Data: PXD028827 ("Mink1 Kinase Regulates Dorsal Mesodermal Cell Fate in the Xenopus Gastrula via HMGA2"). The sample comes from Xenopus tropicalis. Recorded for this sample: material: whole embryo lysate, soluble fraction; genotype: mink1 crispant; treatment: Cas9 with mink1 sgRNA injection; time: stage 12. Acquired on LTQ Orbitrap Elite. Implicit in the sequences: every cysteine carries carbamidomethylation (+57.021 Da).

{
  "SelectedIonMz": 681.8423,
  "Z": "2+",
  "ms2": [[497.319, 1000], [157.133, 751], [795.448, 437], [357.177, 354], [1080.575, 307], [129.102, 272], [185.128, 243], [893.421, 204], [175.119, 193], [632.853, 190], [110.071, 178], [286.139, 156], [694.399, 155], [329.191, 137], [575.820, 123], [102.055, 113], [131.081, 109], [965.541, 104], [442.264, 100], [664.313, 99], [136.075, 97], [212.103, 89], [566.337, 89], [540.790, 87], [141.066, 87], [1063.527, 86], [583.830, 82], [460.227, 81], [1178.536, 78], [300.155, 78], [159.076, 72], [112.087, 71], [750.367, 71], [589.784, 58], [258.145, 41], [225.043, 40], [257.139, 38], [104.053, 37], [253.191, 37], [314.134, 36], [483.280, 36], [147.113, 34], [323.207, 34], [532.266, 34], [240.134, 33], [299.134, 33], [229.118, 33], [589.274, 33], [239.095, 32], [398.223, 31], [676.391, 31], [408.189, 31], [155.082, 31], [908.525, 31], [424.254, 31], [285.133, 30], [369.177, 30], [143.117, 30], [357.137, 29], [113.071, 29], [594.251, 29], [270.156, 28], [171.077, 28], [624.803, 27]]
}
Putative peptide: AIDGLTQS[Phospho]PPKR (near certain, 99%)
Elemental formula: C55H96N17O21P
Monoisotopic mass: 1361.6704 Da
Precursor error: -0.3 ppm
Share of listed intensity explained: 67%
Bonds covered: 7 of 11
Observed mass: 1361.670 Da
Order not fixed by the main ion series: A1-I2, T6-Q7, P9-K11
Identified fragments: y4 497.319, a2 157.133, y7-H3PO4 795.448, b4 357.177, y10-H3PO4 1080.575, b2 185.128, y7 893.421, y1 175.119, prec-H3PO4²⁺ 632.853, internal IDG 286.139, y6-H3PO4 694.399, y9-H3PO4 965.541, y5 664.313, y5-H3PO4 566.337, y10-H3PO4²⁺ 540.790, y9 1063.527, y10 1178.536, b3 300.155, Imm-R-NH3 112.087, y10²⁺ 589.784, y9-H3PO4²⁺ 483.280, internal PPK 323.207, y9²⁺ 532.266, internal ID 229.118, y7-H3PO4²⁺ 398.223, y8-H3PO4 908.525